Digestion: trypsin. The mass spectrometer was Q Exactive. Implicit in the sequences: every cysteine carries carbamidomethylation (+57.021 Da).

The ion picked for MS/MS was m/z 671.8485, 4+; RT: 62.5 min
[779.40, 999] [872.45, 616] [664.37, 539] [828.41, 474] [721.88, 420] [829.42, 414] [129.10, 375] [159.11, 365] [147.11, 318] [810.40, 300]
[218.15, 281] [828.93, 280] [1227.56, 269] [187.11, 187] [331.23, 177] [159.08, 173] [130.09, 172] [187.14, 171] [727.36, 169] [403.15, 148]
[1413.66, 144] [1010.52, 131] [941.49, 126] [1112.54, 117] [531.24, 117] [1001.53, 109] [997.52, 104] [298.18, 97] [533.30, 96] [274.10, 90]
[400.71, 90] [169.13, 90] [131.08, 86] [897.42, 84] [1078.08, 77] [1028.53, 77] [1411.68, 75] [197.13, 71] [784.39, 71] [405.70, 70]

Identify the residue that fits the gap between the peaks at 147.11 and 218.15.
The interval measures 71.04 and matches alanine (A), residue mass 71.04.

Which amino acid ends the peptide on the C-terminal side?
The residue is lysine (K).

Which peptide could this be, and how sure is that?
#1 TGDEKPVTISVDDGIRPNASVSDLAK: 0.99

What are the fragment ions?
y1: 147.11
y2: 218.15
y3: 331.23
y5: 533.30
y10: 1001.53
y13++: 664.37
y14++: 721.88
y15++: 779.40
y16++: 828.93
y17++: 872.45
b2: 159.08
b3: 274.10
b4: 403.15
b5: 531.24
b7: 727.36
b8: 828.41
b9: 941.49
b10: 1028.53
y1-H2O: 129.10
y1-NH3: 130.09
b8-H2O: 810.40
b8-H2O++: 405.70
b10-H2O: 1010.52
a2: 131.08
SV-CO internal: 159.11
PV-CO internal: 169.13
SV internal: 187.11
PV internal: 197.13
PVT internal: 298.18